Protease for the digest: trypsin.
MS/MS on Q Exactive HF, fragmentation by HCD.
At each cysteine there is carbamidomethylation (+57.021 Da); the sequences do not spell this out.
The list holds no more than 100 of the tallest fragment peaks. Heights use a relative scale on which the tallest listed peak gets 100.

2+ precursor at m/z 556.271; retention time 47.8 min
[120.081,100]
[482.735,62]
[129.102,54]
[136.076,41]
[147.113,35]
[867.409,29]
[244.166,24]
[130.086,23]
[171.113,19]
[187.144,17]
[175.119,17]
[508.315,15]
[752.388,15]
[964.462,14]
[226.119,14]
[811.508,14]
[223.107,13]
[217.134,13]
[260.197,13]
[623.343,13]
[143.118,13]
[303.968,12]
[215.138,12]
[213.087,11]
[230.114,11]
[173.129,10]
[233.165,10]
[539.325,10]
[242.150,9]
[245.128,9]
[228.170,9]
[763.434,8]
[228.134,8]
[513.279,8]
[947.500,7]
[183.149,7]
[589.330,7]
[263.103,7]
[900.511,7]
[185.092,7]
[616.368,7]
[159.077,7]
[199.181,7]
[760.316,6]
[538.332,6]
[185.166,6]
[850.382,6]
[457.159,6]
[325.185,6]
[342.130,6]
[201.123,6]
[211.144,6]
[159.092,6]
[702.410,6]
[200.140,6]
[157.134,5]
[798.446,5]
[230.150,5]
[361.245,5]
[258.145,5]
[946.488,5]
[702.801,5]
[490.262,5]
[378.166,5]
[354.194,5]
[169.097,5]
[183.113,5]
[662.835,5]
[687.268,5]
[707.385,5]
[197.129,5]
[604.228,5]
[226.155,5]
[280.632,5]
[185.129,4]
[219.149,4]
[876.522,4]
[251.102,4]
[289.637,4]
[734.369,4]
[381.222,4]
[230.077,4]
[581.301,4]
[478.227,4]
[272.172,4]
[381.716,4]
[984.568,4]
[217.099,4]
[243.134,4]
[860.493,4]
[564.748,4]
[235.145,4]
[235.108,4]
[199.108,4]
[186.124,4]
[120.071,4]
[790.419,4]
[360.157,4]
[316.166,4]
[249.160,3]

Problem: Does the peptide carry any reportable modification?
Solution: Yes, it bears deamidation on N5.

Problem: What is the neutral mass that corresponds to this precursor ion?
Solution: Take the m/z, subtract 1.00728, multiply what remains by 2, and you get 1110.527 Da.

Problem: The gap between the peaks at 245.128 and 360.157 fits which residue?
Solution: The gap comes to 115.029. The residue that fits is aspartate (D), residue mass 115.027.

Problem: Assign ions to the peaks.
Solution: 120.081 [imm F], 482.735 [y8 2+], 129.102 [y1-H2O], 147.113 [y1], 867.409 [y7], 130.086 [y1-NH3], 508.315 [y4], 752.388 [y6], 964.462 [y8], 217.134 [a2], 260.197 [y2], 623.343 [y5], 245.128 [b2], 850.382 [y7-NH3], 457.159 [int. PDEN(+0.98)], 342.130 [int. PDE], 361.245 [y3], 604.228 [b5], 734.369 [y6-H2O], 360.157 [b3]

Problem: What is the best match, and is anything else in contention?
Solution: FPDEN(+0.98)FTLK (0.99)

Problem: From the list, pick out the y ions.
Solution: y1, y2, y3, y4, y5, y6, y7 and y8.

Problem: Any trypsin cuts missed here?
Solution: It has none.

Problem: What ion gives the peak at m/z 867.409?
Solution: At m/z 867.409 the ion is y7, which denotes the last 7 residues (DENFTLK), charge 1+.

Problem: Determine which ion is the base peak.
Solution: It is imm F at m/z 120.081: the immonium ion of phenylalanine.